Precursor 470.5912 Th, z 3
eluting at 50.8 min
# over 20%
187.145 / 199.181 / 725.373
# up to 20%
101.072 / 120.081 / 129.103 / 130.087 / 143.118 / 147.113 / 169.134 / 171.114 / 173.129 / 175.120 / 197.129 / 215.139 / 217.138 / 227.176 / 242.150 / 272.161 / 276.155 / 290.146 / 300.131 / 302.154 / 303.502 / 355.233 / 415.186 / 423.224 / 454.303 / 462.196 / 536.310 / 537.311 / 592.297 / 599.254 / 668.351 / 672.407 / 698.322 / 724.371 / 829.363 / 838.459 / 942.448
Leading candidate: LIGALIMVHGDDR
Chance of being right: 99%
Molecular formula: C61H104N18O18S
Error: +1.5 ppm
Cleavages seen: 9 of 12
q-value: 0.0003
Fragment annotation: y1 = 175.120 | y2 = 290.146 | y4 = 462.196 | y5 = 599.254 | y5++ = 300.131 | y6 = 698.322 | y7 = 829.363 | y7++ = 415.186 | y8 = 942.448 | y11++ = 592.297 | b2 = 227.176 | b4 = 355.233 | a2 = 199.181 | internal-IGA = 242.150
Another precursor seems to contribute: TLGMIFEK/2 at m/z 469.76, with y1 = 147.113 | b2 = 215.139 | b3 = 272.161 | y2 = 276.155 | y3 = 423.224 | y4 = 536.310 | y6 = 724.371

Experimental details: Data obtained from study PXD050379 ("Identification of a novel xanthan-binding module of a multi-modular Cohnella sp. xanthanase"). The analysed material came from Cohnella sp. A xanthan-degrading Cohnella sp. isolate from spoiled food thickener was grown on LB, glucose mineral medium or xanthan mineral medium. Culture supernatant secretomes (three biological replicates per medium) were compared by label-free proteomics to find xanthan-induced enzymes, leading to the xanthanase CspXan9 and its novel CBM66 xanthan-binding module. Experimental condition: strain: 56 VKM B-36720; genome: JAZDQE000000000; material: culture supernatant (secretome); extract: in-gel tryptic digest. Protein cleavage by trypsin. Spectra from Q Exactive HF, fragmentation method HCD.